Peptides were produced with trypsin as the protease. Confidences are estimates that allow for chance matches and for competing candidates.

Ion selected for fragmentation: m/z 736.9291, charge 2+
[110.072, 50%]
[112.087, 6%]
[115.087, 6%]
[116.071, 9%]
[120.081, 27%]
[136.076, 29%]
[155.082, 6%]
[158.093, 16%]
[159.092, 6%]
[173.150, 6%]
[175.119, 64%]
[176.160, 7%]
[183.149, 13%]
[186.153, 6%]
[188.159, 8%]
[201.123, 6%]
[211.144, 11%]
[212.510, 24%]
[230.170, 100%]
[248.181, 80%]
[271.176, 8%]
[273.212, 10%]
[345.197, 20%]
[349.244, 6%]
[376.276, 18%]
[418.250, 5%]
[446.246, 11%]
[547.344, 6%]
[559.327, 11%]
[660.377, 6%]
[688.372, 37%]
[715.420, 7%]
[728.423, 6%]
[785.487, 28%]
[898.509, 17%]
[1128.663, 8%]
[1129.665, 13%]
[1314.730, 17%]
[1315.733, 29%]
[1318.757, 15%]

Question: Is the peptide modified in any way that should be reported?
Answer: Yes, the peptide has a TMT 6/10/11-plex tag on the N-terminus.

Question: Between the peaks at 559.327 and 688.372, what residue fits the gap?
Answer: Observed difference: 129.045. Matching residue: glutamate (E). Residue mass: 129.043.

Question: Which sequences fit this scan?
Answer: {"[+229.1629]-DTLEPLVTSLR": 0.99}

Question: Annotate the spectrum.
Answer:
cleaved tag: 230.170
y(1): 175.119
b(4): 688.372
y(7): 785.487
b(1): 345.197
b(6): 898.509
y(1)-17: 158.093
b(2): 446.246
b(3): 559.327
y(10): 1128.663
y(2)-17: 271.176
parent-17^2: 728.423
a(4): 660.377
immonium R-17: 112.087
a(2): 418.250

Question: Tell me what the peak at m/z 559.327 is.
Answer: The ion at m/z 559.327 is b(3), corresponding to the first 3 residues (DTL), charge 1+.

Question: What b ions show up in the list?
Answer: b1, b2, b3, b4 and b6.

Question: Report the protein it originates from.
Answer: 4-hydroxy-3-methylbut-2-en-1-yl diphosphate synthase (ferredoxin) (ispG, Q31QC4), residues 154 to 164.